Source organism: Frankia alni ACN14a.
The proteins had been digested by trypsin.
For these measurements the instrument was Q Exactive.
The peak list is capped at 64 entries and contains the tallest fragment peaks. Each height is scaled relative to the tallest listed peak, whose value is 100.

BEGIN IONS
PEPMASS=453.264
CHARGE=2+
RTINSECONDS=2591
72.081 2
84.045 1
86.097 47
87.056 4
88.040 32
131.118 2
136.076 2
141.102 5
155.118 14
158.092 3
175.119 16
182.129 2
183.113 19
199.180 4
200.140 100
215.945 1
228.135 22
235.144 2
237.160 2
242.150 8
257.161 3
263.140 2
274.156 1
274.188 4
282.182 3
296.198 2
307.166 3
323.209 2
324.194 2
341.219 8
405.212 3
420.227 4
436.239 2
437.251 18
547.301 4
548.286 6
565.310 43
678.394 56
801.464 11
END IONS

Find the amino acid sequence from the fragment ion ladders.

Precursor m/z 453.264, charge 2+, neutral mass 904.513 Da.

y series, reading in from the C-terminus, initial value water plus a proton (19.018):
y1 175.119: +156.101 = R
y2 274.188: +99.069 = V
y3 437.251: +163.063 = Y
y4 565.310: +128.059 = Q
y5 678.394: +113.084 = L/I
Last y -> MH+ (whole peptide): 227.13 = possibly A + R, or L/I + N, or Q + V

The b-ion series, read from the N-terminus, with a start of 1.007 (one proton):
b2 228.135: +227.128 = possibly A + R, or L/I + N, or Q + V
b3 341.219: +113.084 = L/I

Combined: (227.128 Da)LQYVR. These steps give only the mass of each gap. I and L are not distinguished.

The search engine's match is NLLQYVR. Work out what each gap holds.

NL accounts for the 227.128 gap (calc. 227.127).
The peptide's calculated mass is 904.513 Da.

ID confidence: 0.99
Peak identities: imm. V 72.081, imm. Q-NH3 84.045, imm. L/I 86.097, a1 87.056, imm. Y 136.076, y1-NH3 158.092, y1 175.119, a2 200.140, b2 228.135, int YV-CO 235.144, int LQ 242.150, y2-NH3 257.161, int YV 263.140, y2 274.188, b3-H2O 323.209, b3-NH3 324.194, b3 341.219, int LQY 405.212, y3-NH3 420.227, y3 437.251, y4-H2O 547.301, y4-NH3 548.286, y4 565.310, y5 678.394